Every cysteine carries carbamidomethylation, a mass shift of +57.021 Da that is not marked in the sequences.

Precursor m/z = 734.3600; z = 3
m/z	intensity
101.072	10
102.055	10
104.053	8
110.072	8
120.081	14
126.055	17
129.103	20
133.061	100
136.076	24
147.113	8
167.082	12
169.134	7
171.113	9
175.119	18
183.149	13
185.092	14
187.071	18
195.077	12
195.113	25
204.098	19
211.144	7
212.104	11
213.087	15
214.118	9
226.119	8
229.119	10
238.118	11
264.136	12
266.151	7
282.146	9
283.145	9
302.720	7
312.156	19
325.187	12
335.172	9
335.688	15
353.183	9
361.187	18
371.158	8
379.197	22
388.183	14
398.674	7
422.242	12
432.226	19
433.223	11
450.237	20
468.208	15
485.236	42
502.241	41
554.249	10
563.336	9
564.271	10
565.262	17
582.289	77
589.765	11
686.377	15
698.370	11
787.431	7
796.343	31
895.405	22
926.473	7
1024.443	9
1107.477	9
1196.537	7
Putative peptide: RFES(+79.97)PVVETAVNPLPPPSAN
Confidence: very high
Intensity explained: 69% | Taxon: Neurospora crassa | Observed mass: 2200.058 Da | Termini: one end was not made by the enzyme | Residues the ladder does not order: R1-E3, S4-V6, T9-A10, V11-L14, P17-S18
Marked peaks: y1 at 133.061 | y2 at 204.098 | y4 at 388.183 | y5 at 485.236 | y6 at 582.289 | b3 at 433.223 | b6 at 796.343 | b6^2 at 398.674 | b7 at 895.405 | b8 at 1024.443 | b10 at 1196.537 | y2-NH3 at 187.071 | y4-NH3 at 371.158 | y5-NH3 at 468.208 | y6-NH3 at 565.262 | b4-H3PO4 at 502.241 | b6-H3PO4 at 698.370 | b8-H3PO4 at 926.473 | b9-H2O^2 at 554.249 | b10-H2O^2 at 589.765 | internal PS-H2O at 167.082 | internal AV at 171.113 | internal PL-CO at 183.149 | internal PS at 185.092 | internal PP at 195.113 | internal PL at 211.144 | internal NP at 212.104 | internal VN at 214.118 | internal VE at 229.119 | internal PPS-H2O at 264.136 | internal PPS at 282.146 | internal NPL at 325.187 | internal PPSA at 353.183 | internal PPPS at 379.197 | internal NPLP at 422.242 | internal PPPSA at 450.237 | immonium E at 102.055 | immonium F at 120.081

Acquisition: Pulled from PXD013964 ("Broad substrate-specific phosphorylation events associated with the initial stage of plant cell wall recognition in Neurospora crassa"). Sampled organism(s): Neurospora crassa. The sample: strain: FGSC 2489; genotype: wild type; medium: Vogel's salts, pre-grown on 2% sucrose; treatment: glucomannodextrins; dose: 2 mM; time: 2 minute; extract: IMAC phosphopeptide enrichment. The peptides come from proteins digested with trypsin. Note that the instrument was Q Exactive.